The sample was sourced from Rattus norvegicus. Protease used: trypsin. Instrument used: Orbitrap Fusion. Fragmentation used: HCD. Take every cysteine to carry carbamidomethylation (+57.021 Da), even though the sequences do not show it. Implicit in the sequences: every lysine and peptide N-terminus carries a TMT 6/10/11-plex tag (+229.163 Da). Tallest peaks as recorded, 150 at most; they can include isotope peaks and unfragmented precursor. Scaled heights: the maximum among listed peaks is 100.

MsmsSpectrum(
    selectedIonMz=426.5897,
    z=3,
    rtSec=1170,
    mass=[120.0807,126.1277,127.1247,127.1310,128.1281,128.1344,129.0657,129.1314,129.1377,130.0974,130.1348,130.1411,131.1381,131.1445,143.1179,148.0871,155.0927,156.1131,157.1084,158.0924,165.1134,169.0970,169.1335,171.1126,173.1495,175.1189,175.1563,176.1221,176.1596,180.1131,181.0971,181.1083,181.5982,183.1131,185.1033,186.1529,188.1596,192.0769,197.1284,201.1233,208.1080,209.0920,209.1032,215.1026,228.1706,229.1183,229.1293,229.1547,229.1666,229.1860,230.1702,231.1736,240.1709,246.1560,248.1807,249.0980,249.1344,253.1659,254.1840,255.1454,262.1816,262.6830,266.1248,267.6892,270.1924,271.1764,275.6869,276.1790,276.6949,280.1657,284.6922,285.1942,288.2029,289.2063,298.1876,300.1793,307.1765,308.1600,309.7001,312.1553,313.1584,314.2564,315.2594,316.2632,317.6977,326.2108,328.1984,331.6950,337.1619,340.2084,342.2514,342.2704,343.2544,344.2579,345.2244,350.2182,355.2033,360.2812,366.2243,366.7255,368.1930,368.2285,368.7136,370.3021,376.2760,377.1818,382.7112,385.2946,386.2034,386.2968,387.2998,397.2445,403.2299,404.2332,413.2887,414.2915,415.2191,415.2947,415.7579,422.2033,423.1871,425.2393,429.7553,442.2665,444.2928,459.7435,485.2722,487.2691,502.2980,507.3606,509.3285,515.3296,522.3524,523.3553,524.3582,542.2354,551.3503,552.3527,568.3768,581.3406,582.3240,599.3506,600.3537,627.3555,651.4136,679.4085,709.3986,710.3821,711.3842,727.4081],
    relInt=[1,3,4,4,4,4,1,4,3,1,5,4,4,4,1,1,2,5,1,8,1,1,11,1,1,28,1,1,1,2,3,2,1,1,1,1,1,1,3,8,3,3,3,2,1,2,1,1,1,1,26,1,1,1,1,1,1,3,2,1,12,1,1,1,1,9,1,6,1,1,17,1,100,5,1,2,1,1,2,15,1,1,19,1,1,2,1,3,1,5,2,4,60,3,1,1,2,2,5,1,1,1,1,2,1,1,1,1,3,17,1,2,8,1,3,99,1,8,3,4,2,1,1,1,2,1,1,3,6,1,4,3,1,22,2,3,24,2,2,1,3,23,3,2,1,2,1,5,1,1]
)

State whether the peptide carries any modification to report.
Modifications to report: none.

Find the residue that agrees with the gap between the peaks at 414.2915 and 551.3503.
The gap comes to 137.0588. The residue that fits is histidine (H), residue mass 137.0589.

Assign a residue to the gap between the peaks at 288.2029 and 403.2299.
Observed difference: 115.0270. Matching residue: aspartate (D). Residue mass: 115.0269.

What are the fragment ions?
[(288.2029, "y2"), (414.2915, "b2"), (343.2544, "b1"), (175.1189, "y1"), (230.1702, "intact tag"), (551.3503, "b3"), (599.3506, "y5"), (523.3553, "a3"), (315.2594, "a1"), (386.2968, "a2"), (312.1553, "internal PVD"), (169.1335, "internal PV-CO"), (271.1764, "y2-NH3"), (158.0924, "y1-NH3"), (403.2299, "y3"), (201.1233, "internal DL-CO"), (415.2947, "b2 13C"), (276.1790, "b3^2"), (502.2980, "y4"), (340.2084, "b4^2"), (130.1348, "reporter ion"), (289.2063, "y2 13C"), (710.3821, "y6-NH3"), (127.1310, "reporter ion"), (128.1344, "reporter ion"), (130.1411, "reporter ion"), (129.1314, "reporter ion"), (131.1381, "reporter ion"), (127.1247, "reporter ion"), (128.1281, "reporter ion"), (131.1445, "reporter ion"), (386.2034, "y3-NH3"), (126.1277, "reporter ion"), (129.1377, "reporter ion"), (344.2579, "b1 13C"), (487.2691, "b7-NH3^2"), (197.1284, "internal PV"), (600.3537, "y5 13C"), (582.3240, "y5-NH3"), (331.6950, "b4-NH3^2"), (209.1032, "internal AH"), (552.3527, "b3 13C"), (355.2033, "y6-H2O^2"), (229.1183, "internal DL"), (679.4085, "b4"), (300.1793, "y5^2"), (181.1083, "internal AH-CO"), (215.1026, "internal VD"), (524.3582, "a3 13C"), (270.1924, "y2-H2O"), (425.2393, "internal PVDL"), (266.1248, "internal HQ"), (387.2998, "a2 13C"), (157.1084, "y1-H2O"), (313.1584, "internal PVD 13C"), (581.3406, "y5-H2O"), (485.2722, "y4-NH3"), (651.4136, "a4"), (711.3842, "y6-NH3 13C"), (231.1736, "intact tag 13C"), (404.2332, "y3 13C"), (727.4081, "y6"), (316.2632, "a1 13C"), (709.3986, "y6-H2O"), (459.7435, "y8-NH3^2"), (429.7553, "b6-NH3^2"), (176.1221, "y1 13C"), (337.1619, "internal AHQ")]

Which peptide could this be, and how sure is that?
#1 LAHQPVDLR - 99%

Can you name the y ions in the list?
y1, y2, y3, y4, y5 and y6.

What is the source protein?
Autophagy related 2B (Atg2b, F1MAF8), residues 1980 to 1988; number of other genes with the same peptide: 2.

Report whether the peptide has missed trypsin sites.
None present.